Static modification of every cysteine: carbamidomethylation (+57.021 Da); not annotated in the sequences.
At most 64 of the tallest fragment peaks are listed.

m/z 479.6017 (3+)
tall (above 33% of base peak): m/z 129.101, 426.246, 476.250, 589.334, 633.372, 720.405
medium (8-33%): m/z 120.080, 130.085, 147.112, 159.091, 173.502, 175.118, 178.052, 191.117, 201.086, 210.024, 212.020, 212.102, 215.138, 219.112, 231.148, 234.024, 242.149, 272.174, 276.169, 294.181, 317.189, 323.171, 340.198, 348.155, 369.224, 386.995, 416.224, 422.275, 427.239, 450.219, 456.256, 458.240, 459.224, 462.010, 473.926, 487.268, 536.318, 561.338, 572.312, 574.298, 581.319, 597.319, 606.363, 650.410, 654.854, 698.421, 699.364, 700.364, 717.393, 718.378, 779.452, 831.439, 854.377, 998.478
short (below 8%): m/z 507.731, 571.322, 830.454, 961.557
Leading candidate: KFAELQSPNKFK
Confidence: 0.99
Modifications: none
Chemical formula: C67H105N17O18
Mass error: +0.6 ppm
Explained intensity: 64%
Precursor neutral mass: 1435.783 Da
Stretches of unproven order: A3-E4
Peak identities:
120.08: immonium F
129.10: y1-H2O
130.09: y1-NH3
147.11: y1
191.12: int. FA-CO
201.09: int. AE
212.10: int. PN
219.11: int. FA
242.15: int. LQ
276.17: b2
294.18: y2
317.19: y5(2+)
340.20: int. PNK
348.16: int. FAE
416.22: y7-NH3(2+)
422.28: y3
458.24: b4-H2O
459.22: b4-NH3
473.93: prec-NH3(3+)
476.25: b4
487.27: int. PNKF
536.32: y4
561.34: a5
571.32: b5-H2O
572.31: b10(2+)
581.32: y10(2+)
589.33: b5
633.37: y5
654.85: y11(2+)
700.36: b6-NH3
717.39: b6
720.41: y6
830.45: y7-H2O
831.44: y7-NH3
961.56: y8

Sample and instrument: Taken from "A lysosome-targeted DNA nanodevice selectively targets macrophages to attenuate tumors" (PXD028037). Organism of origin: Mus musculus. The protease used was trypsin. Precursors were fragmented using HCD; instrument: Orbitrap Fusion Lumos.